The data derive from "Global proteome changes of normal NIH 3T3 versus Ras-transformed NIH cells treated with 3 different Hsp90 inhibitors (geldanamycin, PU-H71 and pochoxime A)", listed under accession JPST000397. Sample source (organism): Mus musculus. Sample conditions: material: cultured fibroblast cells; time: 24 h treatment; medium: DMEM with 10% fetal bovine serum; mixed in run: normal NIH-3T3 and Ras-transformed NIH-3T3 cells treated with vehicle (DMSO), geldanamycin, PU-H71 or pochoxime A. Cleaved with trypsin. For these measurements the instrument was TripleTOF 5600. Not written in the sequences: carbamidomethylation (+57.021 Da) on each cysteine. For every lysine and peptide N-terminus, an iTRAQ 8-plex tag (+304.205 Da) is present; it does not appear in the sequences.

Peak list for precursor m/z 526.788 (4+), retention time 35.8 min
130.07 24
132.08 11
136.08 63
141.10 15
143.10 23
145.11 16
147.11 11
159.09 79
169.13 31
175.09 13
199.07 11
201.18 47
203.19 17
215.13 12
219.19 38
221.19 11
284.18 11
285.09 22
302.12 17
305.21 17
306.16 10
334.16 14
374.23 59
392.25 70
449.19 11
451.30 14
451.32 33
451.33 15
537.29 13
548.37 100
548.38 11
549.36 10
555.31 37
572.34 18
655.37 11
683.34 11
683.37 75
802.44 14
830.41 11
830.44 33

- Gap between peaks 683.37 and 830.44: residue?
  The gap is 147.07, which matches phenylalanine (F), residue mass 147.07.

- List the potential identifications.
  SYQFWDTQPVPK [very strong]

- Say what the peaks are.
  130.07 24 none
132.08 11 none
136.08 63 immonium Y
141.10 15 none
143.10 23 none
145.11 16 none
147.11 11 none
159.09 79 immonium W
169.13 31 none
175.09 13 none
199.07 11 none
201.18 47 none
203.19 17 none
215.13 12 none
219.19 38 none
221.19 11 none
284.18 11 none
285.09 22 none
302.12 17 internal-WD
305.21 17 none
306.16 10 none
334.16 14 none
374.23 59 none
392.25 70 b1
449.19 11 internal-FWD
451.30 14 none
451.32 33 y1
451.33 15 none
537.29 13 b2-H2O
548.37 100 y2
548.38 11 none
549.36 10 none
555.31 37 b2
572.34 18 none
655.37 11 a3
683.34 11 none
683.37 75 b3
802.44 14 a4
830.41 11 none
830.44 33 b4